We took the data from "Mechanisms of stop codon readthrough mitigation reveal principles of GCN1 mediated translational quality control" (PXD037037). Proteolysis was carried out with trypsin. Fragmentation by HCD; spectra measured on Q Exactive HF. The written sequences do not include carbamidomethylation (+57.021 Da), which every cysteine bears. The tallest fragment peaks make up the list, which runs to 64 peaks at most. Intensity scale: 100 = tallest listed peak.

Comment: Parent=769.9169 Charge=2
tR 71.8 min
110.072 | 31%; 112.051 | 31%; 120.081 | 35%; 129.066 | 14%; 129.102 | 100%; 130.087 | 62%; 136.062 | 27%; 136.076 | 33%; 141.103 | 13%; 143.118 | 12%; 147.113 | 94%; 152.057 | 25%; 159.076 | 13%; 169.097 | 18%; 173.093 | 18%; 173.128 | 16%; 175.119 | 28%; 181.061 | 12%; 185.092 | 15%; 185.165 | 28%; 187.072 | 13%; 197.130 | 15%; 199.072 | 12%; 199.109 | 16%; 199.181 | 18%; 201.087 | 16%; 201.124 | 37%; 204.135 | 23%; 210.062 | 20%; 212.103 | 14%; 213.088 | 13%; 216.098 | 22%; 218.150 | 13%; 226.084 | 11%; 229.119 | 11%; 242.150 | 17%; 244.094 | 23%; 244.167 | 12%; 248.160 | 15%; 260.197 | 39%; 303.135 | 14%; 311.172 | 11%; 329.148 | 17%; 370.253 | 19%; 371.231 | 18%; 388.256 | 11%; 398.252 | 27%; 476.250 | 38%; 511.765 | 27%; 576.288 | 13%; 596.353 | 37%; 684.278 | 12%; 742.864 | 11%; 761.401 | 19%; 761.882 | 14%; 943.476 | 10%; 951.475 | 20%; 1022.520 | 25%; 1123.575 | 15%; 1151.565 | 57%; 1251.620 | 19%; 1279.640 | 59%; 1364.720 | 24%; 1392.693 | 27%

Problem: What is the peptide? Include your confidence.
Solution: RAGLPTPEEAEQIK, almost certain, 99%

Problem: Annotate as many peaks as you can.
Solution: y1 147.113; y2 260.197; y3 388.256; y8 943.476; b4 398.252; b6 596.353; b9++ 476.250; b10 1022.520; b10++ 511.765; b11 1151.565; b11++ 576.288; b12 1279.640; y1-H2O 129.102; y1-NH3 130.087; y3-NH3 371.231; y10-H2O 1123.575; y13-H2O 1364.720; prec-NH3++ 761.401; int(AG) 129.066; int(EA-CO) 173.093; int(PT) 199.109; int(EA) 201.087; int(QI) 242.150; int(AEQ) 329.148

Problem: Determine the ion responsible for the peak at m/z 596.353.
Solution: That peak, m/z 596.353, is b6: the first 6 residues (RAGLPT), charge 1+.

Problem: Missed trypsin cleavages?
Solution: The missed-cleavage count is 1, with no cut after R1.

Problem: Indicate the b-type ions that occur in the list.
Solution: b4, b6, b9, b10, b11 and b12.